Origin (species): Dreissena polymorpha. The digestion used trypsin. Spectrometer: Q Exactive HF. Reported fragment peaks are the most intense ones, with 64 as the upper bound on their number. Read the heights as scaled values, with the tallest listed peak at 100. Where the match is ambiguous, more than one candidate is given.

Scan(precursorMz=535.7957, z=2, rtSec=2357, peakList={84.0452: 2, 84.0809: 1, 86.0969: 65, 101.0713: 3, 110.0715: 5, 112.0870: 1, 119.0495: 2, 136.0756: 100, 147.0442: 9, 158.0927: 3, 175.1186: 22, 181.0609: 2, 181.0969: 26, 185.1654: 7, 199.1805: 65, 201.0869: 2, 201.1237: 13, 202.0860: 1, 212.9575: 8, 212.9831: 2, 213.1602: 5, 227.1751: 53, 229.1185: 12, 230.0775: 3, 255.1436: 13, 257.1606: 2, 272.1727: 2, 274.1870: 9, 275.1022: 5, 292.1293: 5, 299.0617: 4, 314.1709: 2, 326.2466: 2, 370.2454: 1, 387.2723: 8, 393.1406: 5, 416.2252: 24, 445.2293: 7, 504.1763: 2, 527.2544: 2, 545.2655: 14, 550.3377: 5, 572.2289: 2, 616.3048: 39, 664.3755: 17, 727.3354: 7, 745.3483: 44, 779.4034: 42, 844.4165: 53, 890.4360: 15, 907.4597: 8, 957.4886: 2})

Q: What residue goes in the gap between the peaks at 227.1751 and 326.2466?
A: The gap comes to 99.0715. The residue that fits is valine (V), residue mass 99.0684.

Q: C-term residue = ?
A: The residue is arginine (R).

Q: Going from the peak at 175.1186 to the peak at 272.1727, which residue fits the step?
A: Subtraction gives 97.0541, which matches the residue mass of proline (P) (97.0528).

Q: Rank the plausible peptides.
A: LLVEAEGSPR (confidence 0.99)

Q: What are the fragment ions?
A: 86.0969 = imm L/I, 199.1805 = a2, 844.4165 = y8, 227.1751 = b2, 745.3483 = y7, 616.3048 = y6, 416.2252 = y4, 175.1186 = y1, 545.2655 = y5, 255.1436 = y2-NH3, 201.1237 = internal VE-CO, 229.1185 = internal VE, 727.3354 = y7-H2O, 185.1654 = internal LV-CO, 213.1602 = internal LV, 158.0927 = y1-NH3, 326.2466 = b3, 527.2544 = y5-H2O, 272.1727 = y2, 84.0452 = imm E-H2O, 201.0869 = internal EA, 112.0870 = imm R-NH3
Probably co-isolated: YQDNYIVR [z=2] - 274.1870 = y2, 292.1293 = b2, 387.2723 = y3, 550.3377 = y4, 664.3755 = y5, 779.4034 = y6, 907.4597 = y7